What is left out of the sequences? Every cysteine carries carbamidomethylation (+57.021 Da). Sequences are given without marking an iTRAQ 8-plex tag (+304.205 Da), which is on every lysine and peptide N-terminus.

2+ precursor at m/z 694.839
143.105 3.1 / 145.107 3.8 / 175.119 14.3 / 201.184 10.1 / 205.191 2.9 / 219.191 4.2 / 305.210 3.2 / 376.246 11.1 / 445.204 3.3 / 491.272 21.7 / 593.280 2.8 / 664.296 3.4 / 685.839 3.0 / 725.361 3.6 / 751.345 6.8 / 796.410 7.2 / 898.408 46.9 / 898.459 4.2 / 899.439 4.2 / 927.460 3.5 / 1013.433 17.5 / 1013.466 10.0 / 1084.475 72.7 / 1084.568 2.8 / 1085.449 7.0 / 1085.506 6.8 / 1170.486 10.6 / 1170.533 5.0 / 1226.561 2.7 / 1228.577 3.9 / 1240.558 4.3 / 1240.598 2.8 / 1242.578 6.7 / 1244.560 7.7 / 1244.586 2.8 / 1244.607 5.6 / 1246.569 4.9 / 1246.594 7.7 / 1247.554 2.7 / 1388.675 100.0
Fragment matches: y(1) +R (175.119); y(5) (593.280); y(6) +A (664.296); y(7) +S (751.345); y(8) +F (898.408); y(9) +D (1013.433); b(1) +A (376.246); b(2) +D (491.272); b(5) +FSA (796.410); b(6) +M (927.460); b(8) +SA (1085.506); y(4)-NH3 (445.204); precursor-H2O(2+) (685.839); precursor (1388.675); tag ion (305.210)
Best hit: ADFSAMSAER
Est. probability: 99%
Elemental formula: C51[13C]7H93N16[15N]O20S | Monoisotopic mass: 1387.6709 Da | Source protein: Serpin domain-containing protein (SERPINB9, A0ABI7XTT4) | Position in protein: 370-379 | Protein's organism: Felis catus

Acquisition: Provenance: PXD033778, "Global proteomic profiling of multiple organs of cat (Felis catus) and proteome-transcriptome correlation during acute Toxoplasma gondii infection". The sample is from Felis catus. Conditions of this sample: time: 7 days post-infection. The enzyme used for digestion was trypsin. Acquired on TripleTOF 5600.